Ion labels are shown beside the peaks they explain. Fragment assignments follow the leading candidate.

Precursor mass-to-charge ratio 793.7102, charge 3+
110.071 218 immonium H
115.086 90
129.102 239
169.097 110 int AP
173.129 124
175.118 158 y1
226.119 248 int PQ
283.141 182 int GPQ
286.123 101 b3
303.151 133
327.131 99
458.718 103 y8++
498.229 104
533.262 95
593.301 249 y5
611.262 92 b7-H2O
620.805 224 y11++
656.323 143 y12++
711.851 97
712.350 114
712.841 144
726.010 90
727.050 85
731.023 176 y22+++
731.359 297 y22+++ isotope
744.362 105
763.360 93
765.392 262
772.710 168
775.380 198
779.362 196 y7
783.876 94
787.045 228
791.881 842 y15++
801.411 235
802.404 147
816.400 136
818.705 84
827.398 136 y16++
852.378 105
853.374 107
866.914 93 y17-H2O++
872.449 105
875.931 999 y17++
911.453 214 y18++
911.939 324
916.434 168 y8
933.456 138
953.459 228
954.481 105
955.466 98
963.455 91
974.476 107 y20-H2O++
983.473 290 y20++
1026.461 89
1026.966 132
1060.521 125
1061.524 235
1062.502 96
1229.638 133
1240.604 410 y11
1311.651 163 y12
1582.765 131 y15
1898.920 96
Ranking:
  MGPQGSAPAPSSAPLNHGEPSSFR, 99%
Mods: none | Molecular formula: C101H155N31O34S | Calculated monoisotopic mass: 2378.1073 Da | Intensity explained: 53% | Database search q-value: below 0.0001 | Species: Mus musculus | Measured neutral mass: 2378.109 Da | Order not shown by the fragments: M1-G2, G5-S6, P10-S12, P14-N16, G18-E19, P20-F23

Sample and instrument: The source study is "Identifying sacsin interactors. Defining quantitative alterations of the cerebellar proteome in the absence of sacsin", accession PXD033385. The study covers Homo sapiens and Mus musculus. The sample: strain: C57BL/6; material: cerebellum; genotype: Sacs knockout; extract: whole tissue lysate (8 M urea); method: Orbitrap Exploris 480. Proteins were subjected to digestion with trypsin. Which fragmentation method? HCD.